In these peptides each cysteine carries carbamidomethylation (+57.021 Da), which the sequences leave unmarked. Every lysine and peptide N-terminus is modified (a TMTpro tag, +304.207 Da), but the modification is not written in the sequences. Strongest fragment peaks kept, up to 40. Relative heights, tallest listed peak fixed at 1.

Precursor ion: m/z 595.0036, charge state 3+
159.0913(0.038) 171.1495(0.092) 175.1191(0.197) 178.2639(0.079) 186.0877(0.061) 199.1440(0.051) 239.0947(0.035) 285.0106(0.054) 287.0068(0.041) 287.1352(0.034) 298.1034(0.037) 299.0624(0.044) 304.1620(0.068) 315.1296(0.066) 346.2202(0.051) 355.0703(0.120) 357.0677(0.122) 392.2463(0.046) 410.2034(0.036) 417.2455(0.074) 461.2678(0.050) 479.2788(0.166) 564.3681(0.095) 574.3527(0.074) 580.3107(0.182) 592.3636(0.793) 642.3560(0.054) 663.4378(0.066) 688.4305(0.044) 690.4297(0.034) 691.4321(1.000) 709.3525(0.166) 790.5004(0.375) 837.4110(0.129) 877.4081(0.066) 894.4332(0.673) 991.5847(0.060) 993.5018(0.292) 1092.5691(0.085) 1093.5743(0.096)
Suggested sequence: SSLVVVGQEYLER
Confidence: high
Runners-up: none
Modified residues: only the fixed ones; Elemental formula: C73[13C]7H132N18[15N]2O25; Precursor mass error: +2.3 ppm; Intensity explained: 86%; Bond coverage: 12 of 12; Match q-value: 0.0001; Organism: Mus musculus; Stretches of unproven order: none
Assignments:
internal VV-CO: 171.1495
y1: 175.1191
internal GQ: 186.0877
internal VV: 199.1440
y2-NH3: 287.1352
y2: 304.1620
internal GQE: 315.1296
b1: 392.2463
y6-H2O++: 410.2034
y3: 417.2455
b2-H2O: 461.2678
b2: 479.2788
a3: 564.3681
b3-H2O: 574.3527
y4: 580.3107
b3: 592.3636
a4: 663.4378
b4: 691.4321
y5: 709.3525
b5: 790.5004
y6: 837.4110
y7-NH3: 877.4081
y7: 894.4332
y8: 993.5018
y9: 1092.5691
y9 13C: 1093.5743

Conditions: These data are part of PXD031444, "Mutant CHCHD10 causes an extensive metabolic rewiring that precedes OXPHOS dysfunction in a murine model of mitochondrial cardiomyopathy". The origin of the sample is Mus musculus. The sample: material: heart. The peptides result from digestion with trypsin. The measurements used Orbitrap Fusion Lumos as the mass spectrometer and HCD for fragmentation.